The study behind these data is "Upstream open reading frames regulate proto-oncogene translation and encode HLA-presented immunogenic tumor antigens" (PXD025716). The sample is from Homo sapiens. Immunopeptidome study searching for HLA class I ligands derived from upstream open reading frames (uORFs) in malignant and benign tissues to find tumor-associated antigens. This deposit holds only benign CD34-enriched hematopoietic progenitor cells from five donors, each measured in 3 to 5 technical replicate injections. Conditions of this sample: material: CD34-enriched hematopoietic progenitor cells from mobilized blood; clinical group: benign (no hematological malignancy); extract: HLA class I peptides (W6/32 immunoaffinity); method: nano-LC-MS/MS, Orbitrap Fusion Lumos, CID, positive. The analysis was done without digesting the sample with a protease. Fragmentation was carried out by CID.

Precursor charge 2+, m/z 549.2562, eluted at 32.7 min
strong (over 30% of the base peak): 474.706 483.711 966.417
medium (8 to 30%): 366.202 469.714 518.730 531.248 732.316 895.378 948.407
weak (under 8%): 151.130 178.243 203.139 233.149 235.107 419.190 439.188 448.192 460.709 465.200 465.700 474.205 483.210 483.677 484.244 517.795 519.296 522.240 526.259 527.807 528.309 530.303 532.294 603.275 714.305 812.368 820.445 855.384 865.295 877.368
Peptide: ERSETEYAL, 90%
Modified residues: none; Calculated mass: 1096.5037 Da; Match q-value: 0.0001; Source protein: Germinal center-associated signaling and motility-like protein (GCSAML, Q5JQS6); Organism: Homo sapiens; Stretches of unproven order: E1-R2, S3-T5
What each peak is: 203.14 (y2), 366.20 (y3), 812.37 (y7), 603.28 (b5), 732.32 (b6), 895.38 (b7), 448.19 (b7++), 966.42 (b8), 483.71 (b8++), 714.31 (b6-H2O), 877.37 (b7-H2O), 439.19 (b7-H2O++), 948.41 (b8-H2O), 474.71 (b8-H2O++), 235.11 (YA internal), 465.20 (TEYA internal)